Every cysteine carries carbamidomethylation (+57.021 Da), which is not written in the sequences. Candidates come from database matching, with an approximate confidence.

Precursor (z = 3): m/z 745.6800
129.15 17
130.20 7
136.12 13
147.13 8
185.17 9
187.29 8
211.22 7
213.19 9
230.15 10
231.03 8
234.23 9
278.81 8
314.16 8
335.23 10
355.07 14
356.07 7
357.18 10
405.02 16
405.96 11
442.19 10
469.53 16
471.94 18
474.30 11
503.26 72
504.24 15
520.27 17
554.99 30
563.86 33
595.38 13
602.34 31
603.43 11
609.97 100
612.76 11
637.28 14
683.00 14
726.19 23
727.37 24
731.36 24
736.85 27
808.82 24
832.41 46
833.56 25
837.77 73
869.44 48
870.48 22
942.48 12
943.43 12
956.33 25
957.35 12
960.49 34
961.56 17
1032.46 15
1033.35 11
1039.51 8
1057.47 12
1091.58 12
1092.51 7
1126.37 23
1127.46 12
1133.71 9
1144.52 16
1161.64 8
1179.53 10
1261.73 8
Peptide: HTIENMTETSMQTEVPATSK, very strong
Modifications: none
Formula: C91H151N25O36S2
Calculated mass: 2234.0195 Da
Matched intensity: 45%
Backbone bonds with an ion: 13 of 19
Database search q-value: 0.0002
Protein match: Cordon-bleu protein-like 1 (Cobll1, Q3UMF0)
Protein positions: 851-870
Observed mass: 2234.018 Da
Order taken from the database: H1-N5, T7-E8, P16-A17
Peak identities:
503.26	y5
832.41	y8
960.49	y9
563.86	b10-H2O++
602.34	y6
833.56	y8 M+1
956.33	b8
731.36	y7
808.82	b14-NH3++ or b14-H2O++
726.19	b6
961.56	y9 M+1
129.15	y1-H2O
1144.52	b10
504.24	y5 M+1
595.38	b5
1057.47	b9
1091.58	y10
943.43	y9-NH3
957.35	b8 M+1
942.48	y17++ or y9-H2O
603.43	y6 M+1
335.23	y3
234.23	y2
147.13	y1
1039.51	b9-H2O
1261.73	y12-H2O
1092.51	y10 M+1
211.22	a2

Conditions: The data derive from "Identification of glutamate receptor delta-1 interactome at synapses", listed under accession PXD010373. Sample origin: Mus musculus. Recorded for this sample: strain: Swiss; material: brain synaptic membrane fraction; time: postnatal day 15; extract: immunoprecipitation, on-bead tryptic digest. The protease used was trypsin. MS/MS on Orbitrap Fusion Lumos, fragmentation by HCD. Fragments were measured at unit resolution, so match them within 0.5 m/z.